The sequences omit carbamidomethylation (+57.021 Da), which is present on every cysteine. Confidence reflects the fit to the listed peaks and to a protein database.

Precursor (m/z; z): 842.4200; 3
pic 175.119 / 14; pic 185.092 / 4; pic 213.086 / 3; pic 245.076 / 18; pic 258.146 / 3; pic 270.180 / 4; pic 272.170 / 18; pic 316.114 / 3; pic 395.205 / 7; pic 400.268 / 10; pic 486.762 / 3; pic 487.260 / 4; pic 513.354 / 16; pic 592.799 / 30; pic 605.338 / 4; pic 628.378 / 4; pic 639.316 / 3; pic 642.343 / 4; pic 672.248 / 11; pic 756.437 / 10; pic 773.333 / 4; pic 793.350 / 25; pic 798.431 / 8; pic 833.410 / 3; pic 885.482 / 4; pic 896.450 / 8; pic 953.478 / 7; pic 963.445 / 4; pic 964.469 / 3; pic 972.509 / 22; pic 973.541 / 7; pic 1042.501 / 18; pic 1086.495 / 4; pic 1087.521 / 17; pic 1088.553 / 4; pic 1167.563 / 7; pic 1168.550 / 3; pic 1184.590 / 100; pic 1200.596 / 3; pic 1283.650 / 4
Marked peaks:
175.119,y1
272.170,y2
400.268,y3
513.354,y4
628.378,y5
756.437,y6
885.482,y7
972.509,y8
486.762,y8 2+
1087.521,y9
1184.590,y10
592.799,y10 2+
1283.650,y11
642.343,y11 2+
270.180,b2
798.431,b7
1042.501,b9
1167.563,y10-NH3
185.092,internal PD-CO
213.086,internal PD
245.076,internal ED
316.114,internal DEA
672.248,internal PDSEQD
Peptide: (+43.01)-LLKGDVEEDEAVPDSEQDIKPR - 99%
PTMs: carbamylation on the N-terminus | Formula: C106H173N29O42 | Theoretical neutral mass: 2524.2293 Da | Mass error: +3.5 ppm | Intensity explained: 78% | From protein: Transportin-2 (TNPO2, O14787) | Species: Homo sapiens | Neutral mass: 2524.238 Da

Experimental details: The sample analysed here came from Homo sapiens. Tissue protein digested; peptides fractionated by basic reversed-phase LC into 12 fractions; label-free LC-MS/MS on Q Exactive (data-dependent acquisition), duplicate injections. Recorded for this sample: material: lung tissue; clinical group: lung squamous cell carcinoma tumor; method: label-free LC-MS/MS, Q Exactive, basic reversed-phase fractionation; fraction: bRPLC fraction 12. Fragmentation = HCD.